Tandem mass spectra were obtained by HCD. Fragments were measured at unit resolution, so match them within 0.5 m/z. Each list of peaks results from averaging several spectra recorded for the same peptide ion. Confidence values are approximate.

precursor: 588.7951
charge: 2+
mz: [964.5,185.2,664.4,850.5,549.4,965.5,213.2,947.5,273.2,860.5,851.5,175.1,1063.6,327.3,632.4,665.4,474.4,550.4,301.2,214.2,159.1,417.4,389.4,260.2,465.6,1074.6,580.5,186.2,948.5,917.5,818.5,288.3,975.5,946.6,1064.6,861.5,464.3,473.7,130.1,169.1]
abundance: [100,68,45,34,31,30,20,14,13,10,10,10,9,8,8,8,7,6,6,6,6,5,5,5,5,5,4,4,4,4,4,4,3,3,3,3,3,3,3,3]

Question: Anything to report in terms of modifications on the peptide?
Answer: Yes. Mods: carbamidomethylation on C6.

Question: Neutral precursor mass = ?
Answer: First m/z − 1.00728, then × 2: 1175.576 Da.

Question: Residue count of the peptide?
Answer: Peptide length = 9 residues.

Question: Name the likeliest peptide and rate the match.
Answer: LVNWDC(+57.02)TLR
How sure: 99%

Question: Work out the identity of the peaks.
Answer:
m/z 964.5: y7
m/z 185.2: a2
m/z 664.4: y5
m/z 850.5: y6
m/z 549.4: y4
m/z 965.5: y7 M+1
m/z 213.2: b2
m/z 947.5: y7-NH3
m/z 851.5: y6 M+1
m/z 175.1: y1
m/z 1063.6: y8
m/z 327.3: b3
m/z 665.4: y5 M+1
m/z 550.4: y4 M+1
m/z 159.1: Imm-W
m/z 389.4: y3
m/z 948.5: y7-NH3 M+1
m/z 288.3: y2
m/z 946.6: y7-H2O
m/z 1064.6: y8 M+1

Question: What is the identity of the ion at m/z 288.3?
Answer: m/z 288.3 is y2: the last 2 residues (LR), charge 1+.